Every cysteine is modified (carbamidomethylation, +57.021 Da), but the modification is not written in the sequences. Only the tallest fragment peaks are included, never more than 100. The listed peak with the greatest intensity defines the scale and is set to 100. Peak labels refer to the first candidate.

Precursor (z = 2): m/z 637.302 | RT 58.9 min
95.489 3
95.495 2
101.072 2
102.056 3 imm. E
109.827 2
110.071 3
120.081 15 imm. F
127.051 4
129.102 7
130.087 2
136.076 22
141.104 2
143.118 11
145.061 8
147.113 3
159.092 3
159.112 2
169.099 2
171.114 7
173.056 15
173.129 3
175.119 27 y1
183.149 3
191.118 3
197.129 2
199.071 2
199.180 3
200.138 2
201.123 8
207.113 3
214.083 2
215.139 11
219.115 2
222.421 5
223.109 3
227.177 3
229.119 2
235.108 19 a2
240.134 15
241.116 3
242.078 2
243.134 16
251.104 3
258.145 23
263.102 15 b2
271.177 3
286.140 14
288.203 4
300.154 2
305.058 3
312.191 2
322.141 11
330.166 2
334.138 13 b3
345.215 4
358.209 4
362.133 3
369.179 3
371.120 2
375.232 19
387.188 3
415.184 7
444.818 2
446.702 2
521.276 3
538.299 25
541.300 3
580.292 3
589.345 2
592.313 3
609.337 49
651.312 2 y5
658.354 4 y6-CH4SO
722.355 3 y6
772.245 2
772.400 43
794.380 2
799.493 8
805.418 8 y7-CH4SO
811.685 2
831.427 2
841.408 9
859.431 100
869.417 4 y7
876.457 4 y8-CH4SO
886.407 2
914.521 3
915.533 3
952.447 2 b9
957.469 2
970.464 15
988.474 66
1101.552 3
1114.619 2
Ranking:
1) DFAAFAEVTM[Oxidation]R - 90%
Molecular formula: C56H84N14O18S | Intensity explained: 15% | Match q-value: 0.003 | Protein match: Diphosphomevalonate decarboxylase (SMACR_03607, A0A8S8ZZ78) | Position in protein: 249-259

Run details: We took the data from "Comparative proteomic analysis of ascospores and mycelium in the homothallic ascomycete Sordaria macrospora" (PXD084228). Sample source (organism): Sordaria macrospora. Mycelium (liquid SWG, 4 days) or ascospores (solid SWG, 9-12 days) ground in liquid nitrogen, lysed; 12% SDS-PAGE lanes cut into 6 slices, in-gel digestion, C18 STAGE tips; nanoLC C18 on Q Exactive HF, data-dependent top-10 HCD. Conditions of this sample: genotype: wild type; medium: SWG medium. The proteins had been digested by trypsin. Mass spectrometer Q Exactive HF, fragmentation HCD.